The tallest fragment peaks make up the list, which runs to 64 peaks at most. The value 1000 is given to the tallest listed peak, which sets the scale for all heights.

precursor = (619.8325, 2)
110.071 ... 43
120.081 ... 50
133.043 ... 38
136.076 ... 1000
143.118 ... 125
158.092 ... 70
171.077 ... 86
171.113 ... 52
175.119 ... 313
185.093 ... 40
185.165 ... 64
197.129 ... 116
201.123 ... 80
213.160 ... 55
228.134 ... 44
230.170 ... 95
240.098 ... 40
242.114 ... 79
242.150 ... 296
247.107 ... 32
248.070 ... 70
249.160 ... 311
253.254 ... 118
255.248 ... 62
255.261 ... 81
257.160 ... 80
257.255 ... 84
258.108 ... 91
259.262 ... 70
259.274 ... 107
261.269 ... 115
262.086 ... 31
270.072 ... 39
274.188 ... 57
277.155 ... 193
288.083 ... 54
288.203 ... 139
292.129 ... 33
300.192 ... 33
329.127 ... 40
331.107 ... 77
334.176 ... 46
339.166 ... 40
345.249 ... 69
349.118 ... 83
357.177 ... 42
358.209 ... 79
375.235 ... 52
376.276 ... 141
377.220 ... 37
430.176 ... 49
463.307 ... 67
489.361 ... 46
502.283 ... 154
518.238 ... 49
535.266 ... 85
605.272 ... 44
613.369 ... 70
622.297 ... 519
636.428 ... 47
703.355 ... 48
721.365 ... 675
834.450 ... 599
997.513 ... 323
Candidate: AGLYLVSC[+57.0215]TVR, probability 99%
Calculated mass: 1237.6489 Da
Explained intensity: 70%
Order taken from the database: A1-L3
Ions assigned:
| m/z | ion |
|---|---|
| 133.043 | C(cam) immonium |
| 136.076 | Y immonium |
| 143.118 | int. GL-CO |
| 158.092 | y1-NH3 |
| 171.113 | int. GL |
| 175.119 | y1 |
| 185.165 | int. LV-CO |
| 201.123 | int. TV |
| 213.160 | int. LV |
| 242.150 | b3 |
| 248.070 | int. SC[+57.0215] |
| 249.160 | int. LY-CO |
| 257.160 | y2-NH3 |
| 262.086 | int. C[+57.0215]T |
| 274.188 | y2 |
| 277.155 | int. LY |
| 300.192 | int. LVS |
| 331.107 | int. SC[+57.0215]T-H2O |
| 334.176 | int. GLY |
| 349.118 | int. SC[+57.0215]T |
| 358.209 | y3-NH3 |
| 375.235 | y3 |
| 518.238 | y4-NH3 |
| 535.266 | y4 |
| 605.272 | y5-NH3 |
| 622.297 | y5 |
| 703.355 | y6-H2O |
| 721.365 | y6 |
| 834.450 | y7 |
| 997.513 | y8 |

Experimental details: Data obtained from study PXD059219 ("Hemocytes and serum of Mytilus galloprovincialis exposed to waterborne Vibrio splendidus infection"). Organism(s): Mytilus galloprovincialis. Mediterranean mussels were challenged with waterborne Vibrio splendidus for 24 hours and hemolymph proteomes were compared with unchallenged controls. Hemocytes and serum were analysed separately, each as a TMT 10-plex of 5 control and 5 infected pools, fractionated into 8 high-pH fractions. Sample conditions: run type: fraction series; material: hemocytes; tmt mix: 5 control and 5 Vibrio splendidus infected pools; fraction: high pH fraction 3. Enzyme used for proteolysis: trypsin. Spectra from LTQ Orbitrap Elite.